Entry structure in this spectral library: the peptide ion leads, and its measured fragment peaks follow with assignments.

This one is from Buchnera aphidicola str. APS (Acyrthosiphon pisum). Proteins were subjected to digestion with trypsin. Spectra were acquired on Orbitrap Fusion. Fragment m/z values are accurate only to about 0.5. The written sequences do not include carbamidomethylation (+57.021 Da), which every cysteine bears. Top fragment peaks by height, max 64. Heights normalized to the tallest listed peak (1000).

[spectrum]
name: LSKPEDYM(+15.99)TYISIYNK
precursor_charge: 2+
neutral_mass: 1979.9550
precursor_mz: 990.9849
129.13  1000 (y1-18)
130.14  142
136.13  193 (Y immonium)
147.18  170 (y1)
153.12  103
169.13  110
185.15  269
199.33  124
201.07  106 (b2)
213.27  140
216.14  544
226.22  175
227.17  164
235.25  106
243.13  164 (y2-18)
244.18  116
261.24  203 (y2)
277.22  118
311.32  109 (b3-18)
330.19  104
342.14  143
424.31  287 (y3)
439.21  101
522.40  101
531.36  135
551.71  104
588.26  128
608.73  112
614.27  137
621.09  104
624.40  274 (y5)
625.45  142 (y5 M+1)
643.25  104
652.29  122
660.46  137
670.30  176 (b6)
683.22  104
696.35  112
698.11  99
707.45  110
709.13  406
717.42  252
718.24  140
737.53  129 (y6)
741.55  97
756.65  98
759.46  106
775.72  110
810.79  117
815.16  154
826.81  287
827.59  150
839.98  108
859.65  120
891.15  132 (y14^2)
899.15  101
900.70  164
901.50  96
934.73  190 (y15^2)
951.67  97
959.24  268
1001.62  99 (y8)
1064.50  133 (b9-17)
1653.00  133
Confidence: secure, 99%

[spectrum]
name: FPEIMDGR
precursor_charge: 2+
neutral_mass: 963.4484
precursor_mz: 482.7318
110.16  159
120.12  1000
121.14  161
129.11  619
130.07  332
136.20  602
141.04  286
147.13  292
153.03  160
155.13  154
157.09  172
158.06  185
159.05  254
169.04  283
171.07  195
173.08  166
175.13  526 (y1)
185.23  226
186.08  370
187.20  225
199.10  560
200.12  159
201.09  453
209.17  163
215.10  163
217.10  243 (a2)
221.12  490
225.12  182
227.10  453 (b2-18)
229.12  248
232.18  420 (y2)
233.18  212
235.10  181
244.09  178
245.20  247 (b2)
249.13  258
251.07  184
261.15  164
262.17  174
272.22  168
278.25  180
288.28  176
347.22  249 (y3)
361.36  290
373.21  158
374.21  162 (b3)
399.29  151
409.35  725 (y7^2)
464.27  315
465.20  152
478.30  264 (y4)
487.40  212 (b4)
522.39  329
591.34  415 (y5)
632.48  346
656.47  165
702.41  157 (y6-18)
720.43  621 (y6)
721.50  179 (y6 M+1)
738.41  209
755.42  186
779.52  301
817.47  206 (y7)
854.51  148
Confidence: secure, 99%

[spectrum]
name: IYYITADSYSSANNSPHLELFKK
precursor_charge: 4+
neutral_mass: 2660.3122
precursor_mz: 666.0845
120.19  71 (F immonium)
129.10  247 (y1-18)
130.16  96
136.08  1000 (Y immonium)
137.11  77
147.15  166 (y1)
173.22  132
185.16  68
186.11  59
187.17  138
199.28  94
200.26  59
201.09  72
215.13  71
223.09  79
227.36  63
229.20  69
249.25  431 (a2)
250.23  62
251.17  70
275.25  91 (y2)
276.24  64
277.20  231 (b2)
278.15  72
299.29  67
327.16  102
440.24  193 (b3)
441.37  71 (b3 M+1)
460.94  76
488.35  61
493.11  68
536.43  89
548.05  59
550.02  65 (y9^2)
553.56  78
590.49  61
605.43  68
606.80  74
638.30  63
655.41  84
656.52  100
664.06  264 (y11^2)
699.66  187 (y12^2)
700.55  69
734.57  94
743.15  213 (y13^2)
760.45  99 (y6-17)
769.17  65
777.68  197 (y14-18^2 or y6)
778.54  103
786.74  496 (y14^2)
787.66  77
865.55  74 (b16-18^2)
868.14  88 (y15^2)
890.45  65
911.70  82 (y16^2)
947.61  63
969.26  73
996.19  60
1011.66  155 (y8)
1012.69  121 (y8 M+1)
1054.97  67
1055.67  65
1098.71  74 (y9)
Confidence: secure, 99%

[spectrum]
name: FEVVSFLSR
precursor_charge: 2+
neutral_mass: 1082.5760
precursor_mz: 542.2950
120.07  708
123.05  169
129.14  152
169.00  165
170.12  106
171.15  122
175.09  185 (y1)
185.18  116
187.20  124
199.08  145
209.10  132
211.11  135
213.13  131
225.16  345
226.24  113
227.17  137
229.27  100
238.24  96
239.11  117
241.19  96
243.16  216
245.11  100 (y2-17)
249.16  645 (a2)
255.25  99
258.34  106
267.15  130
268.10  152
269.16  244
277.11  991 (b2)
278.18  128
279.01  93
288.21  121
297.08  148
297.99  176
314.14  109
342.34  177
348.20  106 (a3)
358.20  107 (b3-18 or y3-17)
364.06  92
369.15  137
375.25  155 (y3)
376.24  143 (b3)
471.57  229
472.58  95
506.47  149
522.37  123 (y4)
524.28  247
538.51  108
584.28  290
584.89  531
585.63  159
609.35  865 (y5)
610.40  131 (y5 M+1)
641.16  101
642.02  102
666.43  138
708.42  947 (y6)
709.41  155
807.53  1000 (y7)
808.46  280 (y7 M+1)
813.59  115
936.59  214 (y8)
941.62  132
942.70  120
Confidence: secure, 99%